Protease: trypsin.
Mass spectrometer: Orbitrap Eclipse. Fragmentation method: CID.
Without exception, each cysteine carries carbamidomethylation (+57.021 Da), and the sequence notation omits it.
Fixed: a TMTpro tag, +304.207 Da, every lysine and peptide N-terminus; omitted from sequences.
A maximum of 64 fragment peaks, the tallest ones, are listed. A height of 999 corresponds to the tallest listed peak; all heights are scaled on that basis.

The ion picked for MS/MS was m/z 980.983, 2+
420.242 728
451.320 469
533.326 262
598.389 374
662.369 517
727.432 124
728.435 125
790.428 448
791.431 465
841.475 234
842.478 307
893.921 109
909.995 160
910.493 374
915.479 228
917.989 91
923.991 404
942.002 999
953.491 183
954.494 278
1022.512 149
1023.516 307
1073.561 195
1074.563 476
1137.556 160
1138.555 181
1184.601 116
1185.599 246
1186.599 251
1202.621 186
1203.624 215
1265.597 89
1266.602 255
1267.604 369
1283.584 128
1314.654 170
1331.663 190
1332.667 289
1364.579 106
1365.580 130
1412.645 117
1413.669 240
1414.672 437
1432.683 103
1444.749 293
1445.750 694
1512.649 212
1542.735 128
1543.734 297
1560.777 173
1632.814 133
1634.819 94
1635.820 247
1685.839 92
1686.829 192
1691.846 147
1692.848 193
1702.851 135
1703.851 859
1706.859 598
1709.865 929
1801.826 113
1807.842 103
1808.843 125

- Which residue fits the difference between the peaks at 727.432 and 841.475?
  Gap: 114.043 | Match: asparagine (N) | Residue mass: 114.043

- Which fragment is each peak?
  451.320 (y1 +K), 598.389 (y2 +F), 727.432 (y3 +E), 841.475 (y4 +N), 420.242 (b1 +D), 533.326 (b2 +I), 662.369 (b3 +E), 790.428 (b4 +Q), 953.491 (b5 +Y), 910.493 (y5-H3PO4), 1073.561 (y6-H3PO4), 1022.512 (b6-H3PO4), 1265.597 (b8-H3PO4)

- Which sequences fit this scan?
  {"DIEQYS(+79.97)NEFK": 0.99}

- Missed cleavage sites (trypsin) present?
  Missed sites: 0.